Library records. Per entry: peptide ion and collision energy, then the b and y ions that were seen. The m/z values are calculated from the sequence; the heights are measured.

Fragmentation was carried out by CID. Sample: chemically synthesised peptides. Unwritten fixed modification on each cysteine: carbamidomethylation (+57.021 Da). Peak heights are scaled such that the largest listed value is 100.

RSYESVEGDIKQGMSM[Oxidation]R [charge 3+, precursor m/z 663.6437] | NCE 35
244.140 : 1 = b2
322.154 : 2 = y2
363.157 : 1 = y6^2
407.204 : 2 = b3
409.186 : 1 = y3
426.198 : 1 = b7^2
427.205 : 13 = y7^2
483.747 : 100 = y8^2
512.223 : 2 = b9^2
536.246 : 8 = b4
540.227 : 3 = y4
541.260 : 5 = y9^2
568.765 : 2 = b10^2
569.771 : 24 = y10^2
597.248 : 32 = y5
623.278 : 6 = b5
632.812 : 17 = b11^2
634.292 : 6 = y11^2
683.826 : 1 = y12^2
696.841 : 16 = b12^2
722.347 : 14 = b6
725.307 : 57 = y6
727.342 : 9 = y13^2
790.872 : 3 = b14^2
791.864 : 1 = y14^2
834.388 : 2 = b15^2
851.389 : 26 = b7
853.402 : 17 = y7
873.395 : 2 = y15^2
908.411 : 7 = b8
916.911 : 3 = y16^2
966.486 : 3 = y8
1023.438 : 89 = b9
1136.522 : 32 = b10
1138.534 : 7 = y10
1264.617 : 7 = b11

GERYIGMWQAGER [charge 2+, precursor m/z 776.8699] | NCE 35
304.162 : 2 = y2
343.172 : 20 = b3
361.183 : 5 = y3
404.195 : 1 = b7^2
432.220 : 12 = y4
439.203 : 2 = y7^2
467.714 : 1 = y8^2
497.234 : 3 = b8^2
506.236 : 6 = b4
560.279 : 12 = y5
561.263 : 2 = b9^2
619.320 : 17 = b5
625.293 : 3 = b11^2
676.341 : 17 = b6
683.838 : 100 = y11^2
746.358 : 43 = y6
748.359 : 9 = y12^2
807.382 : 25 = b7
877.398 : 20 = y7
934.420 : 95 = y8
993.461 : 18 = b8
1047.504 : 42 = y9
1121.520 : 33 = b9
1192.557 : 22 = b10
1210.567 : 67 = y10
1249.578 : 7 = b11
1378.621 : 59 = b12

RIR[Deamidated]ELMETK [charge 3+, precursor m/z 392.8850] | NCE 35
147.113 : 3 = y1
189.105 : 1 = y3^2
248.160 : 68 = y2
254.625 : 24 = y4^2
270.192 : 15 = b2
311.167 : 10 = y5^2
335.206 : 5 = b5^2
375.689 : 6 = y6^2
377.203 : 52 = y3
400.726 : 3 = b6^2
454.231 : 54 = y7^2
465.247 : 28 = b7^2
508.244 : 100 = y4
510.773 : 40 = y8^2
621.328 : 6 = y5
669.404 : 3 = b5

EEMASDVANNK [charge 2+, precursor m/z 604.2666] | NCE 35
259.092 : 8 = b2
261.156 : 22 = y2
374.185 : 2 = y7^2
375.199 : 47 = y3
390.133 : 9 = b3
409.704 : 3 = y8^2
446.236 : 100 = y4
461.170 : 10 = b4
475.224 : 24 = y9^2
539.745 : 5 = y10^2
545.304 : 33 = y5
548.202 : 6 = b5
660.331 : 38 = y6
663.229 : 6 = b6
747.363 : 100 = y7
762.297 : 15 = b7
818.400 : 44 = y8
833.335 : 14 = b8
947.378 : 5 = b9
949.441 : 34 = y9
1061.420 : 4 = b10
1078.483 : 2 = y10

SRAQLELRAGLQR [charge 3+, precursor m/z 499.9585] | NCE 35
175.119 : 3 = y1
244.140 : 1 = b2
407.256 : 100 = y7^2
443.236 : 2 = b4
471.778 : 4 = y8^2
473.283 : 5 = y4
477.778 : 6 = b8^2
528.320 : 4 = y9^2
541.807 : 2 = b10^2
544.320 : 8 = y5
556.320 : 4 = b5
592.349 : 3 = y10^2
598.349 : 8 = b11^2
627.867 : 21 = y11^2
662.378 : 16 = b12^2
685.363 : 35 = b6
798.447 : 1 = b7

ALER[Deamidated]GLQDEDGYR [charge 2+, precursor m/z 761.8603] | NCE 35
314.171 : 8 = b3
338.182 : 4 = y2
385.214 : 2 = b7^2
395.204 : 18 = y3
471.256 : 4 = b4
510.231 : 10 = y4
526.736 : 3 = y9^2
528.278 : 3 = b5
605.278 : 11 = y10^2
639.273 : 19 = y5
641.362 : 6 = b6
669.800 : 22 = y11^2
674.804 : 3 = b12^2
726.342 : 7 = y12^2
754.300 : 51 = y6
882.359 : 49 = y7
884.447 : 7 = b8
995.443 : 21 = y8
1013.490 : 4 = b9
1052.464 : 100 = y9
1128.517 : 13 = b10
1185.538 : 3 = b11
1209.549 : 12 = y10
1338.592 : 1 = y11
1348.602 : 7 = b12

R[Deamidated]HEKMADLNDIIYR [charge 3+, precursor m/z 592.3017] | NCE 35
175.119 : 4 = y1
295.151 : 2 = b2
338.182 : 31 = y2
377.687 : 4 = b6^2
397.214 : 7 = y6^2
424.194 : 2 = b3
435.200 : 13 = b7^2
451.266 : 100 = y3
453.756 : 9 = y7^2
491.742 : 24 = b8^2
511.269 : 4 = y8^2
546.788 : 4 = y9^2
548.764 : 27 = b9^2
552.289 : 4 = b4
564.350 : 71 = y4
606.277 : 33 = b10^2
662.819 : 31 = b11^2
676.356 : 9 = y11^2
679.377 : 80 = y5
683.329 : 4 = b5
719.361 : 9 = b12^2
740.877 : 36 = y12^2
754.366 : 7 = b6
793.420 : 67 = y6
800.893 : 7 = b13^2
809.406 : 56 = y13^2
869.393 : 7 = b7
906.504 : 20 = y7
982.477 : 4 = b8
1021.531 : 7 = y8

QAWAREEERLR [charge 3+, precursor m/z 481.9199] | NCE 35
175.119 : 17 = y1
200.103 : 10 = b2
222.656 : 4 = y3^2
287.177 : 23 = y4^2
288.203 : 22 = y2
307.164 : 1 = b5^2
351.698 : 10 = y5^2
371.685 : 17 = b6^2
386.182 : 4 = b3
416.220 : 67 = y6^2
436.206 : 7 = b7^2
444.304 : 15 = y3
457.219 : 20 = b4
494.270 : 99 = y7^2
500.728 : 3 = b8^2
529.789 : 100 = y8^2
573.347 : 2 = y4
613.320 : 56 = b5
622.828 : 49 = y9^2
635.320 : 12 = b10^2
658.347 : 21 = y10^2
702.389 : 9 = y5
742.363 : 2 = b6
831.432 : 9 = y6
871.406 : 6 = b7
1000.448 : 1 = b8